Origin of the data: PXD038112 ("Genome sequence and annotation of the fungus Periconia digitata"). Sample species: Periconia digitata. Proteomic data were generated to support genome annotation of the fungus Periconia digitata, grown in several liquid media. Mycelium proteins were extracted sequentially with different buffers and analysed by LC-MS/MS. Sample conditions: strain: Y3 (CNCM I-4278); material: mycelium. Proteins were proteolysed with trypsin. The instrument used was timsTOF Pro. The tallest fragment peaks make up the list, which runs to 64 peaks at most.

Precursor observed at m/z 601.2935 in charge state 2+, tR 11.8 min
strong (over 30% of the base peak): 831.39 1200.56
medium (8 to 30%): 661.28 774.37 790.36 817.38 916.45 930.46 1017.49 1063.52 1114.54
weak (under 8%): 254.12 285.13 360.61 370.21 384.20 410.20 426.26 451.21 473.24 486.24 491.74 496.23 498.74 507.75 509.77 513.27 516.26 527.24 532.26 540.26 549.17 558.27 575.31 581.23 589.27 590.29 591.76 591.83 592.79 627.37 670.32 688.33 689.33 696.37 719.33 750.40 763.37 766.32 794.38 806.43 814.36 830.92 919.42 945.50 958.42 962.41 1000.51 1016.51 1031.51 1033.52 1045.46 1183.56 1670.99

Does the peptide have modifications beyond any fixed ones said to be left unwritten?
No modification to report.

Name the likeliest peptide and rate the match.
SPSVGIEENNR
Confidence in the match: confident, 99%

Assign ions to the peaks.
y5 661.28 | y6 774.37 | y7 831.39 | y8 930.46 | y9 1017.49 | y10 1114.54 | y7-NH3 814.36 | b5-H2O 410.20

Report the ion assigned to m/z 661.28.
The peak at m/z 661.28 belongs to y5, i.e. the last 5 residues (EENNR), charge 1+.

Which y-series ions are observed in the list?
y5, y6, y7, y8, y9 and y10.

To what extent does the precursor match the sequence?
Taking 601.2940 as the calculated m/z, the error equals -0.9 ppm.